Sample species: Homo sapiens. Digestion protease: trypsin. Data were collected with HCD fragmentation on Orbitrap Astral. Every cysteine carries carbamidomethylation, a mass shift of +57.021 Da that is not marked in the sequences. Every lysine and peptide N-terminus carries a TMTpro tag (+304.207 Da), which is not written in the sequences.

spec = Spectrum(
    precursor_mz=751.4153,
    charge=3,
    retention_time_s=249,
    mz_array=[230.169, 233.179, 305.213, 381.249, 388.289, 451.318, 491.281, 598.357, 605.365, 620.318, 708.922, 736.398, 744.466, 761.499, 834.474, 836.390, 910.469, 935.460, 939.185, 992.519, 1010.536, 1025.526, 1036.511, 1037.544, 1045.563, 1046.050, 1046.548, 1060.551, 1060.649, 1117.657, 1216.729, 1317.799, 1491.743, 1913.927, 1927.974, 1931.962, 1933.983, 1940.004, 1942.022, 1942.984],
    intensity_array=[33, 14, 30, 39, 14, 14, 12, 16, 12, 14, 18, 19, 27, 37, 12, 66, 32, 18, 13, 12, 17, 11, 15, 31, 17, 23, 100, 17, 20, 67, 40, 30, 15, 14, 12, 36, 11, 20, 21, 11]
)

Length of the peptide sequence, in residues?
A total of 16 residues.

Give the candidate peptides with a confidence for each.
GEESEVTVGGLEPGRK (99%)

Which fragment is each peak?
[(305.21, "tag ion"), (381.25, "y4++"), (451.32, "y1+"), (491.28, "b2+"), (620.32, "b3+"), (708.92, "y11++"), (744.47, "y4-NH3+"), (761.50, "y4+"), (836.39, "b5+"), (935.46, "b6+"), (1036.51, "b7+"), (1060.65, "y7+"), (1117.66, "y8+"), (1216.73, "y9+"), (1317.80, "y10+"), (1491.74, "b12+")]

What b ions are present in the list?
b2, b3, b5, b6, b7 and b12.

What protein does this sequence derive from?
Tenascin-X (TNXB, P22105), residues 2143 to 2158.

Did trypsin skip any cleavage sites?
1 missed: after R15.

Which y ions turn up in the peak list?
y1, y4, y7, y8, y9, y10 and y11.